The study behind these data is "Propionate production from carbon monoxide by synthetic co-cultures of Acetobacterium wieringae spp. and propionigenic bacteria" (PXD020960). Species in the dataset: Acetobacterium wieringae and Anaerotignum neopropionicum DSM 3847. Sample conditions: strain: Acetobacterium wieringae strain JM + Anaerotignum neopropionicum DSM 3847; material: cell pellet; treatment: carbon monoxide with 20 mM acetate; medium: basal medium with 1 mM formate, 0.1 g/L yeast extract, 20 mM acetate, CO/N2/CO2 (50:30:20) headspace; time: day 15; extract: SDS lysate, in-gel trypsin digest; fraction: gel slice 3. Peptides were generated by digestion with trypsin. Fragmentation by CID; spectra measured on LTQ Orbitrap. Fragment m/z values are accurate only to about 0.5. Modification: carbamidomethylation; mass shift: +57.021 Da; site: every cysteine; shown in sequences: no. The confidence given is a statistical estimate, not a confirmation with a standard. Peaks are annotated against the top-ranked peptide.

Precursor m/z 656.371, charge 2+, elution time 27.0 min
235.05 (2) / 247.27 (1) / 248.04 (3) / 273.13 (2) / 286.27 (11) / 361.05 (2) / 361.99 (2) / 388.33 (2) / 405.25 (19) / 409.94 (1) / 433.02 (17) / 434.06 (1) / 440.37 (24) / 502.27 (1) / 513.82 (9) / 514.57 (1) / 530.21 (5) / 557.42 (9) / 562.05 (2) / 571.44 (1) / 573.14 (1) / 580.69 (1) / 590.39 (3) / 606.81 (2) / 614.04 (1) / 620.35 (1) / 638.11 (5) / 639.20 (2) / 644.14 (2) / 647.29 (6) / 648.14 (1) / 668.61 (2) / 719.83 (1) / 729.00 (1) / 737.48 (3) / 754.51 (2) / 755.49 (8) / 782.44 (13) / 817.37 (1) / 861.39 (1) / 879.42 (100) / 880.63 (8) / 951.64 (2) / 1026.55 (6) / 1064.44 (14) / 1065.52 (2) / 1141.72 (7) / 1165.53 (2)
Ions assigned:
248.04,y2 +TK
557.42,y5 +PVI
782.44,y7 +PQ
879.42,y8 +P
440.37,y8^2+
1026.55,y9 +F
513.82,y9^2+
1141.72,y10 +D
286.27,b3 +VAD
433.02,b4 +F
530.21,b5 +P
755.49,b7 +PQ
1064.44,b10 +PVI
1165.53,b11 +T
737.48,b7-H2O
405.25,a4
647.29,p-H2O^2+
434.06,b4 isotope
1065.52,b10 isotope
Putative IDs:
1. VADFPPQPVITK	99%
Modified residues: none
Molecular formula: C62H98N14O17
Monoisotopic mass: 1310.7234 Da
Cleavages seen: 7 of 11
Precursor neutral mass: 1310.727 Da
Order taken from the database: V1-A2, P6-Q7, P8-I10